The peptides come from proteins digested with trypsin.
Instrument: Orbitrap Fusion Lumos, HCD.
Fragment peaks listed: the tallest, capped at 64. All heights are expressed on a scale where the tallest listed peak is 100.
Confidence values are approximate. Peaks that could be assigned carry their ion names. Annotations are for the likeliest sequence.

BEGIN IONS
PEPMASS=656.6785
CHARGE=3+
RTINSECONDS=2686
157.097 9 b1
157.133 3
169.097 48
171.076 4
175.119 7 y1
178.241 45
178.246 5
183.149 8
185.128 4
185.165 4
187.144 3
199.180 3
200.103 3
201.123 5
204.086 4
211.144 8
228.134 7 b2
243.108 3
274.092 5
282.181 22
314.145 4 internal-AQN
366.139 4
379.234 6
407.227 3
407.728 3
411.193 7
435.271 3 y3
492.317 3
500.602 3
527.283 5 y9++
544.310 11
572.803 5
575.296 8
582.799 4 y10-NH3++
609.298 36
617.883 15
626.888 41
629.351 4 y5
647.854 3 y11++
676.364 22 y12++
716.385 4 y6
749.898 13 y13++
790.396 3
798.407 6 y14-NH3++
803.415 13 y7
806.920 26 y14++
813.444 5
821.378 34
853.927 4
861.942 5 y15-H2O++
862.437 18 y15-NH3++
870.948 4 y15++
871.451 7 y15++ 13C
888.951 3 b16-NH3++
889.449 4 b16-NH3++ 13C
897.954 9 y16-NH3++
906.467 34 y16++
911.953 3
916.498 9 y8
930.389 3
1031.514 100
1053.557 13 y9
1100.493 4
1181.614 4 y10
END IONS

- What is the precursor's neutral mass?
  Computed: 1967.014 Da. Method: (m/z − 1.00728) × 3.

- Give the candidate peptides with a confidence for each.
  [Carbamyl]-IAQNFGLQHLSSGHFLR [0.85]

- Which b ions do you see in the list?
  b1 and b2.